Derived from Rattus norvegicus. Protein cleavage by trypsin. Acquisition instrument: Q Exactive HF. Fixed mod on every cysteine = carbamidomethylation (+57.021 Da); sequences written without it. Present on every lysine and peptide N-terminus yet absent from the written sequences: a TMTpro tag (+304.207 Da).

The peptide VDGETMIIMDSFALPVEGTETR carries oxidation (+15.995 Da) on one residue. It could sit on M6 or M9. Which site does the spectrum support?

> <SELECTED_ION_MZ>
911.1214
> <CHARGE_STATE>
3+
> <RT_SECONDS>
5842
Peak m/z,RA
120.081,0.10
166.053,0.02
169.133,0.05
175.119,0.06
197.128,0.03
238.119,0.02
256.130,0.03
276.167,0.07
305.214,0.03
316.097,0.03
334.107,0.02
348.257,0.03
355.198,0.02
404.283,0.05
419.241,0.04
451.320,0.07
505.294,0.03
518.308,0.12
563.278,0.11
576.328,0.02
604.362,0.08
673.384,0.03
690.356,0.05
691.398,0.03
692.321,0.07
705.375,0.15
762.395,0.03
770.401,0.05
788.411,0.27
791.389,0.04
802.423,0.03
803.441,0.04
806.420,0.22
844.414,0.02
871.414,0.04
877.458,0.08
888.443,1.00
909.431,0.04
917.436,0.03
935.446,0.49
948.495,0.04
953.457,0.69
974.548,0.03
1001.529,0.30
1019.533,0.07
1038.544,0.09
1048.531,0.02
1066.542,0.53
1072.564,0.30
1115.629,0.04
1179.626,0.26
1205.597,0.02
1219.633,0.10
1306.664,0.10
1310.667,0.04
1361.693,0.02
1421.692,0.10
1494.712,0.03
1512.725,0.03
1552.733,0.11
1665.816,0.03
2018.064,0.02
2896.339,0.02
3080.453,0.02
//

M6 is the modified position, so the peptide reads VDGETM(+15.99)IIMDSFALPVEGTETR. Modification at M6 explains b6 at 953.457, b7 at 1066.542 and b8 at 1179.626; modification at M9 does not.

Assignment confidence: 0.99
Identified fragments: 120.081 imm(F) | 169.133 internal PV-28 | 175.119 y1 | 197.128 internal PV | 276.167 y2 | 305.214 intact tag | 316.097 internal MDS-18 | 334.107 internal MDS | 404.283 b1 | 563.278 y5 | 576.328 b3 | 692.321 y6 | 705.375 b4 | 788.411 b5-18 | 791.389 y7 | 806.420 b5 | 871.414 y8-17 | 888.443 y8 | 935.446 b6-18 | 953.457 b6 | 1001.529 y9 | 1038.544 a7 | 1048.531 b7-18 | 1066.542 b7 | 1072.564 y10 | 1115.629 b8-64 | 1179.626 b8 | 1219.633 y11 | 1306.664 y12 | 1310.667 b9 | 1361.693 b10-64 | 1421.692 y13 | 1494.712 b11-18 | 1512.725 b11 | 1552.733 y14 | 1665.816 y15